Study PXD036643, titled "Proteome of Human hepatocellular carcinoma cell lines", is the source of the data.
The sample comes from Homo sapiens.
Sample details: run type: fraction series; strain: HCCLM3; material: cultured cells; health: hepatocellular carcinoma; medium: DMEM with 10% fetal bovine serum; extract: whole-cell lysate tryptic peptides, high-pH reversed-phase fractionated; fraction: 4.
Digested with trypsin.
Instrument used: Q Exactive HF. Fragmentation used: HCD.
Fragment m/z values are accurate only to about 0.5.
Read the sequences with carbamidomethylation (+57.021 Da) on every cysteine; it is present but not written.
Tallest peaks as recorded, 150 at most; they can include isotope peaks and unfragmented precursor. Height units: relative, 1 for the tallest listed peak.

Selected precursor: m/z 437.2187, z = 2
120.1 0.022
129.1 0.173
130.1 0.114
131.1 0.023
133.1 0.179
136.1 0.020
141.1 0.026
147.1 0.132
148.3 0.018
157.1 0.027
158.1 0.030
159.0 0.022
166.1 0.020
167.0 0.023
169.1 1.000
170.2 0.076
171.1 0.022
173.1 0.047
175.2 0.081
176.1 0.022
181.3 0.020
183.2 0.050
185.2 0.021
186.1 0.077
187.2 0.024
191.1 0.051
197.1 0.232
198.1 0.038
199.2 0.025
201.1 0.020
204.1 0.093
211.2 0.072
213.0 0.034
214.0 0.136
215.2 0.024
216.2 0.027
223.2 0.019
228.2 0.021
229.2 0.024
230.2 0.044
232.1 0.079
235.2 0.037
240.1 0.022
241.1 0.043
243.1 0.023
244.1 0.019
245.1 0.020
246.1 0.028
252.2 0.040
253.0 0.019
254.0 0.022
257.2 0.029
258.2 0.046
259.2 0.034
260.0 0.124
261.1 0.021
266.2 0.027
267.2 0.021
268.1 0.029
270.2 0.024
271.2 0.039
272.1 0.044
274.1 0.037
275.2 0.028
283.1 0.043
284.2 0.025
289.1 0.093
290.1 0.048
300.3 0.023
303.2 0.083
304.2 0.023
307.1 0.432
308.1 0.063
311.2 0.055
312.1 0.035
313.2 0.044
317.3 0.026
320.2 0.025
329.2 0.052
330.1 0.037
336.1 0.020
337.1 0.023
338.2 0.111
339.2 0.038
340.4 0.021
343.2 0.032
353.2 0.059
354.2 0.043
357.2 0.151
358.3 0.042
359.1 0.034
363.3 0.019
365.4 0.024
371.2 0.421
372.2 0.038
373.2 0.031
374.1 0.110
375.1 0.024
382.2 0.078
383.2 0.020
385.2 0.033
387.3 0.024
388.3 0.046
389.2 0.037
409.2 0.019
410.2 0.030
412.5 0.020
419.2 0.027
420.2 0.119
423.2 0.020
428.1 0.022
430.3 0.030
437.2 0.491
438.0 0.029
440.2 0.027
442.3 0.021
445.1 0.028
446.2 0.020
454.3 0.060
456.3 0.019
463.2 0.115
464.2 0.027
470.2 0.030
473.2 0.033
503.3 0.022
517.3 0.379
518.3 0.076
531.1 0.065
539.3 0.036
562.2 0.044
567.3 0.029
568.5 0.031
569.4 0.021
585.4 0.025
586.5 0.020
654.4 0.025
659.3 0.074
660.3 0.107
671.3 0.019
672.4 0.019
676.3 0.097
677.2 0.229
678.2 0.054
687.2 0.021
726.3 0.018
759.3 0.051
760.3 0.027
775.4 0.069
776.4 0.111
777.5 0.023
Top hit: PVCPLCK - near certain, 99%
Monoisotopic mass: 872.4248 Da
Matched intensity: 37%
Bonds covered: 6 of 6
Precursor neutral mass: 872.423 Da
Assigned peaks: {"147.1": "y1", "307.1": "y2", "420.2": "y3", "517.3": "y4", "677.2": "y5", "776.4": "y6", "197.1": "b2", "357.2": "b3", "454.3": "b4", "567.3": "b5", "129.1": "y1-H2O", "289.1": "y2-H2O", "660.3": "y5-NH3", "169.1": "a2", "329.2": "a3", "358.3": "b3 iso1", "518.3": "y4 iso1", "678.2": "y5 iso1", "777.5": "y6 iso1"}